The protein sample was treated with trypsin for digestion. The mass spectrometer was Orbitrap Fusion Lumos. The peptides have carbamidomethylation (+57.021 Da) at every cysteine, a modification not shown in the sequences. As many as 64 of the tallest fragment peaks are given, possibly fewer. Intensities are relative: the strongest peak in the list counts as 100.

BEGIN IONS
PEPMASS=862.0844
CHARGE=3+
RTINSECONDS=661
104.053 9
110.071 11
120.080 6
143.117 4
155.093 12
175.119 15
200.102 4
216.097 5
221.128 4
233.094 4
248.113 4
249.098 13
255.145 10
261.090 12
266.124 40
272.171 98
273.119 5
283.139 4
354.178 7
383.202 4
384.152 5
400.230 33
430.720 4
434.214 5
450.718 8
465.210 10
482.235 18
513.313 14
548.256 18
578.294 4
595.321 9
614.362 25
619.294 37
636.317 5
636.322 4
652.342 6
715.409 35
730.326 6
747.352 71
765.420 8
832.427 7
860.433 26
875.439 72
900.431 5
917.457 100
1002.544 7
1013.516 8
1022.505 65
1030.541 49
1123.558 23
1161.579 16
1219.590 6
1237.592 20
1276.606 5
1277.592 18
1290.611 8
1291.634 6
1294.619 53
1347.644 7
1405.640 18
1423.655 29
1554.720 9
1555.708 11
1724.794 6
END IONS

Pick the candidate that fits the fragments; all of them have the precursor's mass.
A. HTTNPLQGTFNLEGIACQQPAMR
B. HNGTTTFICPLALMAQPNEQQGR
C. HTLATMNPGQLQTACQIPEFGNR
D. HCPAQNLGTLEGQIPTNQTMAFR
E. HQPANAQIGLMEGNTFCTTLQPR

E, i.e. HQPANAQIGLMEGNTFCTTLQPR.

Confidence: 0.99
Peak identities: 104.053: imm M; 110.071: imm H; 120.080: imm F; 175.119: y1; 200.102: AQ internal; 216.097: NT internal; 233.094: ME-CO internal; 248.113: b2-H2O; 249.098: b2-NH3; 255.145: y2-NH3; 261.090: ME internal; 266.124: b2; 272.171: y2; 273.119: GNT internal; 283.139: PAN internal; 354.178: PANA internal; 383.202: y3-NH3; 400.230: y3; 430.720: b8++; 434.214: b4; 450.718: b9-NH3++; 482.235: PANAQ internal; 513.313: y4; 548.256: b5; 595.321: PANAQI internal; 614.362: y5; 619.294: b6; 715.409: y6; 730.326: b7-NH3; 747.352: b7; 860.433: b8; 875.439: y7; 900.431: b9-NH3; 917.457: b9; 1002.544: a10; 1013.516: b10-NH3; 1022.505: y8; 1030.541: b10; 1123.558: y9; 1161.579: b11; 1219.590: y10-H2O; 1237.592: y10; 1276.606: y11-H2O; 1277.592: y11-NH3; 1294.619: y11; 1347.644: b13; 1405.640: y12-H2O; 1423.655: y12; 1724.794: y15